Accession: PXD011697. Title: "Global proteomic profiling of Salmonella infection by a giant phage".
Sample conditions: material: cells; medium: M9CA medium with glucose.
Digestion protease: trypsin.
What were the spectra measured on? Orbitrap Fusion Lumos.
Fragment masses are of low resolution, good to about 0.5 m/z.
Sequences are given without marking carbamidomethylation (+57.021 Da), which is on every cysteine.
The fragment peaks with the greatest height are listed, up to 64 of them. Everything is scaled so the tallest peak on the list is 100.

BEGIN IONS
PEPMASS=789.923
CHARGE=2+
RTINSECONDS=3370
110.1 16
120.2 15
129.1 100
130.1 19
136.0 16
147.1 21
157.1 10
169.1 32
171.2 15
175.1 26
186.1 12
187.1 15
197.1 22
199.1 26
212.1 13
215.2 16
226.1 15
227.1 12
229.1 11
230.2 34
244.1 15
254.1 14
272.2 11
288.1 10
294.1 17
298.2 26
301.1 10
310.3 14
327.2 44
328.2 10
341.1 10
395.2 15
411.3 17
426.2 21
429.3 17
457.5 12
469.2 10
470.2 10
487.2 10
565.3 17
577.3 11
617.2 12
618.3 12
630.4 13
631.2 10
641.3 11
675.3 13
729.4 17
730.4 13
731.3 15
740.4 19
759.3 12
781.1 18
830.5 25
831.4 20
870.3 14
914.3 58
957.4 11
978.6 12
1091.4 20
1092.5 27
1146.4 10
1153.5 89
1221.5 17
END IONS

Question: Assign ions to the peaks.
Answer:
147.1  y1 +K
294.1  y2 +F
395.2  y3 +T
565.3  y5 +GL
957.4  y8 +TCM
1153.5  y10 +PV
577.3  y10^2
641.3  y11^2 +K
740.4  y13^2 +PT
197.1  b2 +VP
298.2  b3 +T
426.2  b4 +K
129.1  y1-H2O
169.1  a2
781.1  prec-H2O^2
120.2  imm(F)

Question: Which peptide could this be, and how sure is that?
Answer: VPTKPVTCMGLTFK
Estimated probability: 0.99

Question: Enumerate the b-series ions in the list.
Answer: b2, b3 and b4.